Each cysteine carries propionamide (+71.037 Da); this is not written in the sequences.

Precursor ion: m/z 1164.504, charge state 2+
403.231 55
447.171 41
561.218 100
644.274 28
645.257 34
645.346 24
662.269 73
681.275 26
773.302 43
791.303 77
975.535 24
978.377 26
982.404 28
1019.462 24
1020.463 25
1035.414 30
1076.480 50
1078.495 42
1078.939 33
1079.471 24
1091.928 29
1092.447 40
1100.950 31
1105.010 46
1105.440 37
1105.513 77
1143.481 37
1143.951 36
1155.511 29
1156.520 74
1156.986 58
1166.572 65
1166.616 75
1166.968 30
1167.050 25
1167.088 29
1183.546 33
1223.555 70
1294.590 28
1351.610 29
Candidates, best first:
#1 [Formyl]-MCINTEWGAFGDDGSLEDIR (prob. 90%)
Mods: formylation on the N-terminus | Protein match: Hexokinase-1 (HK1, P19367) | Residues: 255-274 | Neutral mass: 2326.993 Da
Peak labels:
| m/z | ion |
|---|---|
| 403.231 | y3 |
| 447.171 | b3 |
| 561.218 | b4 |
| 645.346 | y5 |
| 662.269 | b5 |
| 773.302 | b6-H2O |
| 791.303 | b6 |
| 1019.462 | y9 |
| 1020.463 | y9 iso1 |
| 1076.480 | y10 |
| 1105.440 | b9 |
| 1155.511 | precursor-H2O++ |
| 1223.555 | y11 |
| 1294.590 | y12 |
| 1351.610 | y13 |

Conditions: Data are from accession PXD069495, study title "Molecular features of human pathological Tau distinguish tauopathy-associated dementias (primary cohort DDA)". The sample comes from Homo sapiens. The sample: material: cerebral cortex; clinical group: chronic traumatic encephalopathy; extract: sarkosyl-insoluble fraction. Enzyme: trypsin. The data come from timsTOF Pro.